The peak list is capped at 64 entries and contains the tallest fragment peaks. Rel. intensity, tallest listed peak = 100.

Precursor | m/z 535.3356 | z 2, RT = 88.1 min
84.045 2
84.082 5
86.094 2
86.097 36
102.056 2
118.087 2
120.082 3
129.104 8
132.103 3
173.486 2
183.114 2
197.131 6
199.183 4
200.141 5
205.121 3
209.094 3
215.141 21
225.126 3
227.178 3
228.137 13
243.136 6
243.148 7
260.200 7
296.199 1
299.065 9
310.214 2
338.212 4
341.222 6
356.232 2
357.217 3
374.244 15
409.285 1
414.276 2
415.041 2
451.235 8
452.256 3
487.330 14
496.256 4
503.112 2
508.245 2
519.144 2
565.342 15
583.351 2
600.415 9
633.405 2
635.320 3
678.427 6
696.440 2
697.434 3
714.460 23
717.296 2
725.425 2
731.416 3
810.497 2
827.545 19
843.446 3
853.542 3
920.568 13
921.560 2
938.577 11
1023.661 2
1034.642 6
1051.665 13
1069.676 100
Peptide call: ELLNLINKL
ID confidence: very high, 99%
Modifications: none | Molecular formula: C49H88N12O14 | Calculated monoisotopic mass: 1068.6543 Da | Cleavages seen: 7 of 8 | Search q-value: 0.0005 | Species: Homo sapiens
Fragment annotation: 1069.676 [prec] | 86.097 [Imm-L/I] | 714.460 [y6] | 215.141 [a2] | 827.545 [y7] | 565.342 [b5-18] | 374.244 [y3] | 487.330 [y4] | 228.137 [internal LN] | 920.568 [b8-18] | 938.577 [b8] | 600.415 [y5] | 260.200 [y2] | 243.148 [internal NK] | 678.427 [b6-18] | 243.136 [b2] | 341.222 [internal LLN] | 200.141 [internal LN-28] | 84.082 [Imm-K-17] | 338.212 [b3-18] | 199.183 [internal LL-28] | 225.126 [b2-18] | 697.434 [y6-17] | 227.178 [internal LL] | 357.217 [y3-17] | 132.103 [y1] | 452.256 [b4-18] | 696.440 [b6] | 84.045 [Imm-E-18] | 583.351 [b5] | 921.560 [b8-17] | 414.276 [y7^2+] | 102.056 [a1] | 356.232 [y3-18]

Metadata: Material from Homo sapiens was analysed. Experimental condition: run type: fraction series; strain: SK-N-MC expressing HLA-A*02:01; material: cells; health: Ewing sarcoma; treatment: untreated; extract: HLA class I peptides (bb7.2 immunoprecipitation); fraction: 9. Take into account that no protease digestion was applied to these peptides. Data acquired on Orbitrap Fusion.